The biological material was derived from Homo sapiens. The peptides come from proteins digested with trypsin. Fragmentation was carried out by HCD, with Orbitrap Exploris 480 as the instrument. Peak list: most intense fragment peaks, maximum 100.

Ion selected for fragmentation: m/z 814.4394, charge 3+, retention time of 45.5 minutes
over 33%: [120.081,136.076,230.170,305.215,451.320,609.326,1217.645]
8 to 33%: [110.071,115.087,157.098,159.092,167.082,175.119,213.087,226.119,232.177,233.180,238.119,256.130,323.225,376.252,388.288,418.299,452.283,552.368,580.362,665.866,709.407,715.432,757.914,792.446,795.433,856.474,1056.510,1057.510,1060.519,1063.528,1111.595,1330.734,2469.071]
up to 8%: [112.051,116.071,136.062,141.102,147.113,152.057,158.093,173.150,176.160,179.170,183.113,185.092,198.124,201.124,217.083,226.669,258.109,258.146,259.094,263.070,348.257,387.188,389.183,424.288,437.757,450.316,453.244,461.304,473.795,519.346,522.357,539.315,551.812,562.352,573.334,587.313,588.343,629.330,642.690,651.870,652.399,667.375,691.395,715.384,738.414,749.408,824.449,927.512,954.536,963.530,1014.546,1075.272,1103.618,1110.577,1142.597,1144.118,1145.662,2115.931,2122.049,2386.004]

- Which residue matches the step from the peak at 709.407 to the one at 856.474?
  Measured gap 147.067 versus residue mass 147.068: a match to phenylalanine (F).

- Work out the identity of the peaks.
  120.08  imm(F)
226.12  int. GPA
238.12  int. PSA-H2O
256.13  int. PSA
305.22  tag ion
437.76  b6^2
451.32  y1
551.81  b8^2
562.35  y2-H2O
580.36  y2
588.34  b3-NH3
609.33  b9^2
665.87  b10^2
691.40  y3-H2O
709.41  y3
757.91  b12^2
856.47  y4
927.51  y5
1014.55  y6
1111.60  y7
1217.65  b9
1330.73  b10

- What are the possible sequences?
  [+304.2071]-SRGPATVEDLPSAFEEK[+304.2071]
Confidence in the match: firm, 99%

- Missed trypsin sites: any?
  Total missed: 1 (after R2).

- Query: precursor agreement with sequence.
  m/z calculated: 814.4438. Resulting error: -5.4 ppm.

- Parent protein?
  PDZ domain-containing protein GIPC1 (GIPC1, O14908), residues 247 to 263.